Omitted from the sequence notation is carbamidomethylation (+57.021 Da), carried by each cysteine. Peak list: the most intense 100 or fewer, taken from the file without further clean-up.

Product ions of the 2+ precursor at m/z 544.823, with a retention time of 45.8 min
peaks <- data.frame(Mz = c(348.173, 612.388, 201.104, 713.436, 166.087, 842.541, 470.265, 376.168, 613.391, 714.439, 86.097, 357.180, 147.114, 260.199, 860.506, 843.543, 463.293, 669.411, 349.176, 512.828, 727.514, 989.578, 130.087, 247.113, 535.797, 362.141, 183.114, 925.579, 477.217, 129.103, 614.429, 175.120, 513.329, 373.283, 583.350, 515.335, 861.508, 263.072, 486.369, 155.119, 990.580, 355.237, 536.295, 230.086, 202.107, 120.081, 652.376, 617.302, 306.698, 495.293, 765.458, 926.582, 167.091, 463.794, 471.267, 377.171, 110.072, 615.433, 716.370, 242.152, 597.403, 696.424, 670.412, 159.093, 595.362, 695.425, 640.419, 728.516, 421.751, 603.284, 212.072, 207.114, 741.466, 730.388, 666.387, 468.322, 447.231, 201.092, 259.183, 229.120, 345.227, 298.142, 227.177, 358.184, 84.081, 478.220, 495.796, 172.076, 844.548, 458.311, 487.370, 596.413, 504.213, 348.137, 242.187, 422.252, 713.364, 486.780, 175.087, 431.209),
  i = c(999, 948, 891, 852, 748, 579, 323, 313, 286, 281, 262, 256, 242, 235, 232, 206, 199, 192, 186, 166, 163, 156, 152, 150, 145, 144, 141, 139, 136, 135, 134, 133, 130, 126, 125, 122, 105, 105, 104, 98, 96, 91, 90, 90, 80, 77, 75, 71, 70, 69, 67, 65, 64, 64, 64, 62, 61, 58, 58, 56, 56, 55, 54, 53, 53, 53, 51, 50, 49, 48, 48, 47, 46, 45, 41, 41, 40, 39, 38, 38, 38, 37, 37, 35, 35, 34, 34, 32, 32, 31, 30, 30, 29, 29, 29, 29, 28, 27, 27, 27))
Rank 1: VM[+15.9949]DIQLIIK
Reliability: 99%
Lower-ranked matches: none
Explained intensity: 38% | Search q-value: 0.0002 | Precursor neutral mass: 1087.631 Da | Residues whose order the peaks leave open: none
Fragment ions: 84.081 [imm(K-NH3)] | 86.097 [imm(L/I)] | 129.103 [y1-H2O] | 130.087 [y1-NH3] | 147.114 [y1] | 183.114 [b2-CH4SO] | 242.187 [y2-H2O] | 247.113 [b2] | 260.199 [y2] | 298.142 [b3-CH4SO] | 355.237 [IQL internal] | 357.180 [DIQ internal] | 358.184 [DIQ internal iso1] | 362.141 [b3] | 373.283 [y3] | 463.293 [y8-CH4SO++] | 463.794 [y8-CH4SO++ iso1] | 468.322 [IQLI internal] | 470.265 [DIQL internal] | 471.267 [DIQL internal iso1] | 486.369 [y4] | 486.780 [y8-NH3++] | 487.370 [y4 iso1] | 495.293 [y8++] | 495.796 [y8++ iso1] | 504.213 [M[+15.9949]DIQ internal] | 512.828 [precursor-CH4SO++] | 513.329 [precursor-CH4SO++ iso1] | 597.403 [y5-NH3] | 603.284 [b5] | 614.429 [y5] | 615.433 [y5 iso1] | 652.376 [b6-CH4SO] | 716.370 [b6] | 727.514 [y6] | 728.516 [y6 iso1] | 765.458 [b7-CH4SO] | 842.541 [y7] | 843.543 [y7 iso1] | 844.548 [y7 iso2] | 925.579 [y8-CH4SO] | 926.582 [y8-CH4SO iso1] | 989.578 [y8] | 990.580 [y8 iso1]

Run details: Species of origin: Prevotella intermedia ATCC 25611 = DSM 20706. Digest: trypsin. MS instrument: Orbitrap Fusion Lumos.